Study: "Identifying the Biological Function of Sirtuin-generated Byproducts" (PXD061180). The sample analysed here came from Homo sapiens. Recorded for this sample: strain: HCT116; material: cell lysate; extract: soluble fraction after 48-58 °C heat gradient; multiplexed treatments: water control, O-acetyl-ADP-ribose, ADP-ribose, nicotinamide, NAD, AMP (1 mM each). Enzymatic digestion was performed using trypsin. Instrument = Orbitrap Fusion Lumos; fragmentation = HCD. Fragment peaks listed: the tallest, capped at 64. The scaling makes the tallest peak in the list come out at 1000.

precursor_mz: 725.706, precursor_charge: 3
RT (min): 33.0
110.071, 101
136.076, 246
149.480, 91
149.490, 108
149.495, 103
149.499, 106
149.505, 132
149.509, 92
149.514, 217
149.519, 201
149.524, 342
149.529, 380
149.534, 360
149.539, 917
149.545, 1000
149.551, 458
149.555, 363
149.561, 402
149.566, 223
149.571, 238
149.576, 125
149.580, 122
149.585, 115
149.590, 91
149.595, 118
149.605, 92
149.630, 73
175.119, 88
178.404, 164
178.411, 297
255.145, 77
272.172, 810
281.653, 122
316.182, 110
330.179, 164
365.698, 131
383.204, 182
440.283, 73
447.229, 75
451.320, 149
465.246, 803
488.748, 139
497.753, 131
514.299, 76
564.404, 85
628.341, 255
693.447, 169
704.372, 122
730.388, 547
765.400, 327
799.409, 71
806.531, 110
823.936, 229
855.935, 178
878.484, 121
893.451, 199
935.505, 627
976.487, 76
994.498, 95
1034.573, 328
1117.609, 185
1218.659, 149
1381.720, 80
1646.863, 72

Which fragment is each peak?
272.17 y2 | 465.25 b1 | 935.51 y8 | 730.39 b4 | 1034.57 y9 | 765.40 y6 | 628.34 y5 | 136.08 immonium Y | 823.94 y15-CH4SO++ | 893.45 b5 | 1117.61 y10-CH4SO | 383.20 y6++ | 855.94 y15++ | 1218.66 y11-CH4SO | 704.37 precursor-CH4SO+++ | 878.48 y7 | 110.07 immonium H | 994.50 b6 | 175.12 y1 | 1381.72 y12-CH4SO | 255.15 y2-NH3 | 514.30 y4 | 976.49 b6-H2O | 1646.86 y15-CH4SO

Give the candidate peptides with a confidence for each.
{"(tmtpro)-C(cam)PPAYTM(ox)VGLHNLEPR": 0.99}

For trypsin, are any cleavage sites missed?
The peptide contains none.

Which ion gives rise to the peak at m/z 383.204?
That peak, m/z 383.204, is y6++: the last 6 residues (HNLEPR), charge 2+.

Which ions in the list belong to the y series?
y1, y2, y4, y5, y6, y7, y8, y9 and y15.